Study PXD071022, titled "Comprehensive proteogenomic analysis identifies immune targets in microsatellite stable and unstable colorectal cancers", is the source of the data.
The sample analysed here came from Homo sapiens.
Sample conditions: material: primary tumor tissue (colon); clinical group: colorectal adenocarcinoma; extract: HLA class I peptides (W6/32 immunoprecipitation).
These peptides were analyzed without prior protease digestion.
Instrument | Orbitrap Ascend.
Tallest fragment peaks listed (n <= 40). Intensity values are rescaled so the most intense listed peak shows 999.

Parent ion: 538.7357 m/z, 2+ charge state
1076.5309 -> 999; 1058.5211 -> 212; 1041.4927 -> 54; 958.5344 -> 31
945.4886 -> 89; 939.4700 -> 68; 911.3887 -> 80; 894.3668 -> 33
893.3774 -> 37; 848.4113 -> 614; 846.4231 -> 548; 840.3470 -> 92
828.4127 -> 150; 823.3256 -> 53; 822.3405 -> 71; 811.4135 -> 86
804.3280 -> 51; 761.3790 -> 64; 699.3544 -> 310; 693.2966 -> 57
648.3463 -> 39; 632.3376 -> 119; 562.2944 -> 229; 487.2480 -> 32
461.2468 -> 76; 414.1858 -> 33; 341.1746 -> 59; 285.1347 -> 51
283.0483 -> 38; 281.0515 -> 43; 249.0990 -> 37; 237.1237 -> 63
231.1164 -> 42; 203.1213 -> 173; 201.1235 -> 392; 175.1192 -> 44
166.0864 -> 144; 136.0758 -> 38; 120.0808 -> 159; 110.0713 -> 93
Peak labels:
mz,ion
166.0864,y1+
237.1237,y2+
840.3470,b7+
911.3887,b8+
249.0990,b2-NH3+
693.2966,b6-H2O+
822.3405,b7-H2O+
823.3256,b7-NH3+
893.3774,b8-H2O+
894.3668,b8-NH3+
110.0713,H immonium
120.0808,F immonium
First choice: QHTDQTEAF
Confidence in the match: 90%
Modifications: none | Molecular formula: C45H65N13O18 | Calculated monoisotopic mass: 1075.4571 Da | Matched intensity: 16% | Source protein: Pyridoxal-dependent decarboxylase domain-containing protein 1 (PDXDC1, Q6P996) | Location: 759-767 | Taxon: Homo sapiens